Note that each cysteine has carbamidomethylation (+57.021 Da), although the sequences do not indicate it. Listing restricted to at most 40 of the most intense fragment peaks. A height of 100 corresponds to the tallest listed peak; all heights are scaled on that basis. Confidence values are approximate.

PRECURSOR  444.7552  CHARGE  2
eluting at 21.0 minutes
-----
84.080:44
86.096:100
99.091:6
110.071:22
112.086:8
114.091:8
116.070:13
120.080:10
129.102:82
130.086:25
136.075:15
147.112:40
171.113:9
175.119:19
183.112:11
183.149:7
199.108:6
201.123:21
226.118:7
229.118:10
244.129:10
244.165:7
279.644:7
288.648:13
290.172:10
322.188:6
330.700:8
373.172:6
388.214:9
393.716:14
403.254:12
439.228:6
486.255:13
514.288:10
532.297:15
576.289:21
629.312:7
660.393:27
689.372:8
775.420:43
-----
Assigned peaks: imm. K-NH3 at 84.080, imm. L/I at 86.096, y1-H2O at 129.102, y1-NH3 at 130.086, y1 at 147.112, a2 at 201.123, b2 at 229.118, int. DK at 244.129, y2 at 290.172, y5-NH3 2+ at 322.188, y5 2+ at 330.700, int. DKE at 373.172, y6 2+ at 388.214, y3 at 403.254, b4 at 486.255, y4-H2O at 514.288, y4 at 532.297, y5 at 660.393, y6 at 775.420
Call: LDKELE[Methyl]K
Estimated confidence: highly likely
PTMs: methylation on E6
Precursor error: -0.6 ppm
Matched intensity: 69%

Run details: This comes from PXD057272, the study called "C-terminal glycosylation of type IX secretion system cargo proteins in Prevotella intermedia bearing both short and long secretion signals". Organism(s): Prevotella intermedia ATCC 25611 = DSM 20706. The study characterises C-terminal glycosylation and signal cleavage of type IX secretion system cargo proteins in Prevotella intermedia, which carry short or long C-terminal signal domains. Membrane and outer membrane vesicle fractions were partially deglycosylated, separated by SDS-PAGE into gel segments and analysed by LC-MS/MS; culture fluid proteins below 10 kDa were analysed to locate cleavage sites. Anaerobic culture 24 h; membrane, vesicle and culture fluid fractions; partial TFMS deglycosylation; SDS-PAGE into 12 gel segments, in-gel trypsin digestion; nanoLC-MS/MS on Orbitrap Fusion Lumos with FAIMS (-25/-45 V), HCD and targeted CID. The proteins underwent trypsin digestion. Mass spectrometer used: Orbitrap Fusion Lumos.